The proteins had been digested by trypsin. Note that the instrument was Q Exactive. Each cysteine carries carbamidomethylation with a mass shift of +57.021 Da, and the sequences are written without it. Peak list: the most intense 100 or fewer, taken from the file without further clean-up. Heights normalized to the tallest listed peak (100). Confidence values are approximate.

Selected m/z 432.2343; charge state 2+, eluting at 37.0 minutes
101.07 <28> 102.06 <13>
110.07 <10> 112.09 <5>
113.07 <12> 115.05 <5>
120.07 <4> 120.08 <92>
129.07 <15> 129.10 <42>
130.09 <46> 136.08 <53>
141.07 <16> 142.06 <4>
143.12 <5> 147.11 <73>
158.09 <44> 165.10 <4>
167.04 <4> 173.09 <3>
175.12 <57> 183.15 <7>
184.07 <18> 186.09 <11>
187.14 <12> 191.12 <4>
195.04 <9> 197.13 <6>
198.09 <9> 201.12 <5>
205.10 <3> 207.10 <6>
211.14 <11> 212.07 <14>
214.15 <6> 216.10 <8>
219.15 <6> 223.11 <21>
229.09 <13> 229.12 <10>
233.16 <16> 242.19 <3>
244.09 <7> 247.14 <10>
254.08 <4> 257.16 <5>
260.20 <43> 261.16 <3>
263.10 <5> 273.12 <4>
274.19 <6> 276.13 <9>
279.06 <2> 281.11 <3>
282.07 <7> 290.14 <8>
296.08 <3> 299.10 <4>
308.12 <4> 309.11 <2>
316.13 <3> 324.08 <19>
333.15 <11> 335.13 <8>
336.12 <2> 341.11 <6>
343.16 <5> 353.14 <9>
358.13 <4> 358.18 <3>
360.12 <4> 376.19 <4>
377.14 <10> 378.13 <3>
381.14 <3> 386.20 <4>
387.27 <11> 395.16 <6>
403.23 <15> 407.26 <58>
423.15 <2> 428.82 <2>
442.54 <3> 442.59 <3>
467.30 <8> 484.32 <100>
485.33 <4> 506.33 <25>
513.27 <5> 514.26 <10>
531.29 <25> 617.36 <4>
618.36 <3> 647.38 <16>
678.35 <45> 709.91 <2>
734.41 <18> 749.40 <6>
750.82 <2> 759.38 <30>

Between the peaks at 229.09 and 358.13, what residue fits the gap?
They sit 129.04 apart, and that matches glutamate (E) (residue mass 129.04).

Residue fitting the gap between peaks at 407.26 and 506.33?
Subtraction gives 99.07, which matches the residue mass of valine (V) (99.07).

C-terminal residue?
Lysine, K.

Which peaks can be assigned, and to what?
147.11 y1, 260.20 y2, 407.26 y3, 506.33 y4, 229.09 b2, 358.13 b3, 129.10 y1-H2O, 130.09 y1-NH3, 242.19 y2-H2O, 617.36 y5-H2O, 212.07 b2-NH3, 341.11 b3-NH3, 343.16 int. NEV, 376.19 int. EVF, 102.06 immonium E, 120.08 immonium F

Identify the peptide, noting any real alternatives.
1) NNEVFLK, probability 0.95
Probably co-isolated: GASYPLVR, charge 2, m/z 431.74; its peaks: 129.07 b2, 175.12 y1, 216.10 b3, 274.19 y2, 387.27 y3, 484.32 y4, 734.41 y6